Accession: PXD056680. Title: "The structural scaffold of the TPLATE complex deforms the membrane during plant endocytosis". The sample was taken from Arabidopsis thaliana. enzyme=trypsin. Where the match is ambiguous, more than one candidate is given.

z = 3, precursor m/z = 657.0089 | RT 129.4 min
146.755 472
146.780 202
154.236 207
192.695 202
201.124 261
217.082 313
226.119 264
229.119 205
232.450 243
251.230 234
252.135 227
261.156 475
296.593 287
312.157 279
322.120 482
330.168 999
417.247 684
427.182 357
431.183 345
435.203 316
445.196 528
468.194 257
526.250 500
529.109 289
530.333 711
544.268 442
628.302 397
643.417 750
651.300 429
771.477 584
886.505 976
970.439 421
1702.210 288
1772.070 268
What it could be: {"(carb)-MFLFSVSDLDGALLGVNK": "75%"}
Ion assignments: 261.156: y2 | 417.247: y4 | 530.333: y5 | 643.417: y6 | 771.477: y8 | 886.505: y9 | 322.120: b2 | 970.439: b8 | 651.300: b5-H2O | 201.124: int DL-CO | 229.119: int DL